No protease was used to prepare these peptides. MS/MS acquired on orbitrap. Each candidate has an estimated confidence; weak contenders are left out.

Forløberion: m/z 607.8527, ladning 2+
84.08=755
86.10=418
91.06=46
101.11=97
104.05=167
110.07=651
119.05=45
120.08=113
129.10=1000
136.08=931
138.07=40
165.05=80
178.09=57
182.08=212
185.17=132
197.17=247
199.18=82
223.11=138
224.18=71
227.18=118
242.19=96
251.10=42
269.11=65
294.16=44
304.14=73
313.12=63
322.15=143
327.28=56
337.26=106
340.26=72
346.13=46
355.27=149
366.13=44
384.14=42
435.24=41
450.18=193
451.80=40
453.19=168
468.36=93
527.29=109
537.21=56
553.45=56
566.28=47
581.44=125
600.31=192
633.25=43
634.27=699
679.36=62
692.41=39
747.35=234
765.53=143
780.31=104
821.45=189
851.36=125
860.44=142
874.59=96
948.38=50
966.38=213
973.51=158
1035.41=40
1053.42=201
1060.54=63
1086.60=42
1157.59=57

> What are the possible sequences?
- KLILLPSHMY: 99%

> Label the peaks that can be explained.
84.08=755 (Imm-K-NH3)
86.10=418 (Imm-L/I)
91.06=46 (unknown)
101.11=97 (a1)
104.05=167 (Imm-M)
110.07=651 (Imm-H)
119.05=45 (unknown)
120.08=113 (unknown)
129.10=1000 (unknown)
136.08=931 (Imm-Y)
138.07=40 (unknown)
165.05=80 (unknown)
178.09=57 (unknown)
182.08=212 (y1)
185.17=132 (unknown)
197.17=247 (unknown)
199.18=82 (LI-CO internal)
223.11=138 (unknown)
224.18=71 (b2-H2O)
227.18=118 (LI internal)
242.19=96 (b2)
251.10=42 (unknown)
269.11=65 (HM internal)
294.16=44 (unknown)
304.14=73 (PSH-H2O internal)
313.12=63 (y2)
322.15=143 (PSH internal)
327.28=56 (a3)
337.26=106 (b3-H2O)
340.26=72 (LIL internal)
346.13=46 (unknown)
355.27=149 (b3)
366.13=44 (unknown)
384.14=42 (unknown)
435.24=41 (LPSH internal)
450.18=193 (y3)
451.80=40 (b8++)
453.19=168 (PSHM internal)
468.36=93 (b4)
527.29=109 (unknown)
537.21=56 (y4)
553.45=56 (a5)
566.28=47 (unknown)
581.44=125 (b5)
600.31=192 (unknown)
633.25=43 (unknown)
634.27=699 (y5)
679.36=62 (unknown)
692.41=39 (unknown)
747.35=234 (y6)
765.53=143 (b7)
780.31=104 (unknown)
821.45=189 (unknown)
851.36=125 (unknown)
860.44=142 (y7)
874.59=96 (unknown)
948.38=50 (unknown)
966.38=213 (unknown)
973.51=158 (y8)
1035.41=40 (unknown)
1053.42=201 (unknown)
1060.54=63 (unknown)
1086.60=42 (y9)
1157.59=57 (unknown)

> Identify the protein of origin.
Probable helicase senataxin (SETX, Q7Z333), residues 220 to 229.

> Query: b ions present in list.
b2, b3, b4, b5, b7 and b8.

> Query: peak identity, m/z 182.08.
Peak at m/z 182.08, assigned y1: the last residue (Y), charge 1+.

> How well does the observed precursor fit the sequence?
Using the theoretical m/z of 607.8519, one obtains an error of +1.3 ppm.